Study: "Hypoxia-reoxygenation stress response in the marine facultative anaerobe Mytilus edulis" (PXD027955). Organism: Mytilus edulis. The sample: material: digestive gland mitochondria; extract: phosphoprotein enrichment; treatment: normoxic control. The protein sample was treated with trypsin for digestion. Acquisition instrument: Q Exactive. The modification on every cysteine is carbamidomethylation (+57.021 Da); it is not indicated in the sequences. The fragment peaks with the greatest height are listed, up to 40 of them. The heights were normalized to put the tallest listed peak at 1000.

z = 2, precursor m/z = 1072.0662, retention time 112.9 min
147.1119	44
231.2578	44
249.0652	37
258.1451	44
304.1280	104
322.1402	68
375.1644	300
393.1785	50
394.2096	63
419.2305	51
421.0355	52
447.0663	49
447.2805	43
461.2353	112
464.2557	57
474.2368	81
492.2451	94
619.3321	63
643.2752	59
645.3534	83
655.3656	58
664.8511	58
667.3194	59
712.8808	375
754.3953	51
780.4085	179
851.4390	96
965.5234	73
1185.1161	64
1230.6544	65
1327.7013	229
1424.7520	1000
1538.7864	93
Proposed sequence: SFSAVINPPQACILAIGGAEK
Conf.: near certain, 99%
Alternatives: nothing close
Modified residues: only the fixed ones
Elemental formula: C95H155N25O29S
Calculated monoisotopic mass: 2142.1143 Da
Precursor mass error: +1.6 ppm
Matched intensity: 73%
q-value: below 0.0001
Source protein: DLAT (MEDL_46660, A0A8S3TYU9)
Taxon: Mytilus edulis
Measured neutral mass: 2142.118 Da
Residues whose order the peaks leave open: S1-S3, Q10-L14, A15-I16, G17-E20
Matched peaks: 147.1119 is y(1); 258.1451 is y(2)-H2O; 304.1280 is b(3)-H2O; 322.1402 is b(3); 375.1644 is b(4)-H2O; 393.1785 is b(4); 394.2096 is internal PPQA; 461.2353 is y(5); 474.2368 is b(5)-H2O; 492.2451 is b(5); 645.3534 is y(7); 667.3194 is internal PPQACI; 712.8808 is y(14)^2; 1230.6544 is y(12); 1327.7013 is y(13); 1424.7520 is y(14); 1538.7864 is y(15)